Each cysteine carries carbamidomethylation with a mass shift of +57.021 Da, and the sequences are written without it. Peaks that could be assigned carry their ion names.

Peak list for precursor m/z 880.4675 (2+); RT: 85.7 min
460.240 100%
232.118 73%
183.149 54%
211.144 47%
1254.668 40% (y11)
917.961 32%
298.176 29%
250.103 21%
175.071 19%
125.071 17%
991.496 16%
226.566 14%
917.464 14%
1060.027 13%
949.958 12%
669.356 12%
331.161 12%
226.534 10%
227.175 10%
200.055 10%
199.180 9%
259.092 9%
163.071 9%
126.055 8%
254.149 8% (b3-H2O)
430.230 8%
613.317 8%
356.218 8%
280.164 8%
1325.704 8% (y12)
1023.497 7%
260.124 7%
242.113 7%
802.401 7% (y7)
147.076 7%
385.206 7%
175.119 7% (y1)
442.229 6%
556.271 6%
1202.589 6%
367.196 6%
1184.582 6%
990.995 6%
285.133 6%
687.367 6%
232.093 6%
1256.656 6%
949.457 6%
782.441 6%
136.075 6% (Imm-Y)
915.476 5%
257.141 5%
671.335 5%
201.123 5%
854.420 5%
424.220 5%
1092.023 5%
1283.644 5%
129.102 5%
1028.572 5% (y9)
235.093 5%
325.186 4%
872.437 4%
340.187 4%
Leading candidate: ASIYAPELIEIGDNVR, high
Modifications: none | Molecular formula: C78H126N20O26 | Error: +3.0 ppm | Intensity explained: 10% | Protein match: Chloramphenicol acetyltransferase (Ferpe_1105, H9UCG6) | Protein positions: 31-46 | Protein's organism: Fervidobacterium pennivorans | Residues whose order the peaks leave open: A1-Y4, P6-E7, E10-V15

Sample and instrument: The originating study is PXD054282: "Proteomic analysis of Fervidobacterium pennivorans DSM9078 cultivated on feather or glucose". Organism(s): Fervidobacterium pennivorans DSM 9078. Conditions of this sample: strain: DSM 9078; genome: CP003260. Enzymatic digestion was performed using trypsin. Instrument for these spectra: Orbitrap Exploris 480.